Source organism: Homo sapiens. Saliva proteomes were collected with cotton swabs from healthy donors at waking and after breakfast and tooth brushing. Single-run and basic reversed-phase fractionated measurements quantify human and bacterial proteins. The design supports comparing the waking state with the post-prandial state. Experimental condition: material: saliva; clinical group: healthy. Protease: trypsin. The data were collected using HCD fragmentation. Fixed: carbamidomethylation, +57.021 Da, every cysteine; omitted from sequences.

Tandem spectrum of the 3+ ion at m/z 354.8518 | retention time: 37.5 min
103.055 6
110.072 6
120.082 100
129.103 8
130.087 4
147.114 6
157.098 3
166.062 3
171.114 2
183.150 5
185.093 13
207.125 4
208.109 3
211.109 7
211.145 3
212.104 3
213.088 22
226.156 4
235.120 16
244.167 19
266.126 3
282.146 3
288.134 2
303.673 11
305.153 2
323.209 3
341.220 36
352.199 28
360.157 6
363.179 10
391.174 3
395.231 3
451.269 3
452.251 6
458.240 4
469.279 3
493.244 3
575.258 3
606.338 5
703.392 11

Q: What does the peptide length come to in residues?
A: 9 residues.

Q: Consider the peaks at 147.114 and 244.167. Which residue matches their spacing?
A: The distance between the peaks is 97.053, which fits the residue mass of proline (P), 97.053.

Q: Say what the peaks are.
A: 147.114 y1 | 244.167 y2 | 341.220 y3 | 171.114 y3++ | 469.279 y4 | 606.338 y5 | 303.673 y5++ | 703.392 y6 | 352.199 y6++ | 458.240 y8++ | 360.157 b3 | 129.103 y1-H2O | 130.087 y1-NH3 | 226.156 y2-H2O | 323.209 y3-H2O | 451.269 y4-H2O | 452.251 y4-NH3 | 185.093 internal PN(deam)-CO | 207.125 internal PH-CO | 213.088 internal PN(deam) | 235.120 internal PH | 266.126 internal HQ | 363.179 internal PHQ | 575.258 internal PN(deam)PHQ | 110.072 immonium H | 120.082 immonium F

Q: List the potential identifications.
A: FPN(deam)PHQPPK 99%

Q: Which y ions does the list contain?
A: y1, y2, y3, y4, y5, y6 and y8.

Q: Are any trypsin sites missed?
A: Count: 0.

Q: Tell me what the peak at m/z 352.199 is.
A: What appears at m/z 352.199 is y6++, namely the last 6 residues (PHQPPK), charge 2+.

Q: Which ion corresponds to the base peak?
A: The signal at m/z 120.082 corresponds to immonium F, namely the immonium ion of phenylalanine.